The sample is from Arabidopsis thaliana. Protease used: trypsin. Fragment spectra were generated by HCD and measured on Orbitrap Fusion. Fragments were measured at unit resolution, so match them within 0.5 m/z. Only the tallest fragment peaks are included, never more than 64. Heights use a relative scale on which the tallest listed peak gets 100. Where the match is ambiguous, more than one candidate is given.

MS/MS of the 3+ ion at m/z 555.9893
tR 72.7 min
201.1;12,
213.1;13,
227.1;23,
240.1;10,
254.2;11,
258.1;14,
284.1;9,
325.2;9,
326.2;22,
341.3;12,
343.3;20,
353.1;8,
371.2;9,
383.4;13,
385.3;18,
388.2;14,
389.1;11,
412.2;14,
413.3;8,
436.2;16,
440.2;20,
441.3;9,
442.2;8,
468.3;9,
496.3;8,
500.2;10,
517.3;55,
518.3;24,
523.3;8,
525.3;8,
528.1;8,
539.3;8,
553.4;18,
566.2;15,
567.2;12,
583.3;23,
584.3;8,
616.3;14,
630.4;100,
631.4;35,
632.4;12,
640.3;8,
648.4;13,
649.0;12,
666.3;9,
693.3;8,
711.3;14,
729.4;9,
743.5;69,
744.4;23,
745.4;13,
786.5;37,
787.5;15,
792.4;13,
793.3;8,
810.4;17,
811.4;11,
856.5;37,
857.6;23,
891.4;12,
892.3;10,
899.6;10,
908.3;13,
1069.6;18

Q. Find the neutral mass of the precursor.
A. 1664.946 Da, obtained as 3 × (m/z − 1.00728).

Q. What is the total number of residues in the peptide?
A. 16 amino acid residues.

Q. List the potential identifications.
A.
- VASLPEGGVLLLENVR | firm, 99%

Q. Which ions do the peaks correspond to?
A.
* 630.4 = y5
* 743.5 = y6
* 517.3 = y4
* 856.5 = y7
* 631.4 = y5 isotope
* 518.3 = y4 isotope
* 744.4 = y6 isotope
* 857.6 = y7 isotope
* 1069.6 = y10
* 810.4 = b9
* 711.3 = b8
* 388.2 = y3
* 258.1 = b3
* 648.4 = y12++
* 792.4 = b9-H2O
* 811.4 = b9 isotope
* 500.2 = y4-NH3
* 240.1 = b3-H2O
* 371.2 = b4 or y3-NH3
* 468.3 = b5
* 793.3 = b9-H2O isotope
* 693.3 = b8-H2O

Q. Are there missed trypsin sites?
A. No missed sites.

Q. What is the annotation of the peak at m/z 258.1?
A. Identity of m/z 258.1: b3 - the first 3 residues (VAS), charge 1+.

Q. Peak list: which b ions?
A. b3, b5, b8 and b9.